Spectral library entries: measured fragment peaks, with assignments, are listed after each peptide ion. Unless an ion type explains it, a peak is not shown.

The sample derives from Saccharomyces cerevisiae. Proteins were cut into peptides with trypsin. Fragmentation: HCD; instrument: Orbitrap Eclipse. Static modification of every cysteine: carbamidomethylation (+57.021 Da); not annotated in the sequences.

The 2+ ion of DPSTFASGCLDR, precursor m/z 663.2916
-----
peak 175.12 19 (y1)
peak 185.09 19 (a2)
peak 213.09 14 (b2)
peak 282.11 20 (b3-H2O)
peak 300.12 13 (b3)
peak 383.15 27 (b4-H2O)
peak 401.16 7 (b4)
peak 530.22 9 (b5-H2O)
peak 548.24 6 (b5)
peak 563.26 6 (y4)
peak 591.28 5 (a6)
peak 619.27 8 (b6)
peak 620.28 23 (y5)
peak 654.28 6 (prec-H2O(2+))
peak 707.31 66 (y6)
peak 778.35 95 (y7)
peak 925.41 100 (y8)
peak 1026.46 42 (y9)
peak 1113.49 39 (y10)
-----
P(correct): 99%

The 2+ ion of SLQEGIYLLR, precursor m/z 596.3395
-----
peak 173.13 94 (a2)
peak 175.12 15 (y1)
peak 201.12 28 (b2)
peak 230.11 5 (int. QE-CO)
peak 240.10 4 (int. QE-H2O)
peak 242.15 4 (int. LQ)
peak 258.11 13 (int. QE)
peak 288.20 13 (y2)
peak 311.17 4 (b3-H2O)
peak 315.13 4 (int. QEG)
peak 329.18 13 (b3)
peak 401.29 21 (y3)
peak 428.22 5 (int. LQEG)
peak 458.22 5 (b4)
peak 487.28 74 (y8-H2O(2+))
peak 564.35 63 (y4)
peak 587.33 4 (prec-H2O(2+))
peak 677.43 13 (y5)
peak 734.46 97 (y6)
peak 845.49 6 (y7-H2O)
peak 863.50 100 (y7)
peak 973.55 4 (y8-H2O)
peak 974.53 30 (y8-NH3)
peak 991.56 84 (y8)
-----
P(correct): 99%

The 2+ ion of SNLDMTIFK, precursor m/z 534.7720
-----
peak 174.09 8 (a2)
peak 185.05 18 (b2-NH3)
peak 202.08 86 (b2)
peak 229.12 4 (int. LD)
peak 294.18 55 (y2)
peak 298.14 9 (b3-NH3)
peak 315.17 7 (b3)
peak 330.11 5 (int. DMT-H2O)
peak 348.12 8 (int. DMT)
peak 407.26 16 (y3)
peak 413.17 16 (b4-NH3)
peak 461.20 7 (int. LDMT)
peak 508.31 30 (y4)
peak 621.34 6 (y5-H2O)
peak 639.35 63 (y5)
peak 754.38 100 (y6)
peak 867.46 78 (y7)
peak 964.48 12 (y8-NH3)
peak 981.51 6 (y8)
-----
P(correct): 99%

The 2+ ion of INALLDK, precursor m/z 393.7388
-----
peak 228.13 18 (b2)
peak 262.14 60 (y2)
peak 299.17 50 (b3)
peak 375.22 64 (y3)
peak 488.31 25 (y4)
peak 559.34 55 (y5)
peak 656.36 33 (y6-NH3)
peak 673.39 100 (y6)
-----
P(correct): 99%

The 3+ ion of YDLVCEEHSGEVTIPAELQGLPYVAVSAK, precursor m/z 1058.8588
-----
peak 169.10 13 (int. PA)
peak 218.15 4 (y2)
peak 261.12 4 (int. PY)
peak 279.10 9 (b2)
peak 298.14 46 (int. PAE)
peak 299.17 5 (int. LQG)
peak 305.18 14 (y3)
peak 360.19 6 (int. PYV)
peak 383.23 7 (int. TIPA)
peak 392.18 14 (b3)
peak 404.25 7 (y4)
peak 411.22 21 (int. IPAE)
peak 431.23 9 (int. GLPY)
peak 475.29 16 (y5)
peak 491.25 5 (b4)
peak 530.30 9 (int. PYVAV)
peak 539.28 21 (int. PAELQ)
peak 574.36 5 (y6)
peak 596.30 10 (int. PAELQG)
peak 660.26 9 (b11(2+))
peak 751.31 28 (b13-H2O(2+))
peak 760.32 10 (b13(2+))
peak 771.93 31 (y15(2+))
peak 828.46 4 (y16(2+))
peak 834.47 100 (y8)
peak 947.55 15 (y9)
peak 1004.57 65 (y10)
peak 1046.42 7 (b8)
peak 1105.99 4 (b20-NH3(2+))
peak 1114.62 4 (y11-H2O)
peak 1115.61 16 (y11-NH3)
peak 1132.63 33 (y11)
peak 1245.71 22 (y12)
peak 1319.52 24 (b11)
peak 1374.76 7 (y13)
peak 1375.76 8 (y13+i)
peak 1418.58 22 (b12)
peak 1445.81 4 (y14)
peak 1446.81 6 (y14+i)
peak 1501.62 33 (b13-H2O)
peak 1519.63 21 (b13)
peak 1542.85 65 (y15)
peak 1604.73 7 (a14)
peak 1614.70 30 (b14-H2O)
peak 1632.72 44 (b14)
-----
P(correct): 99%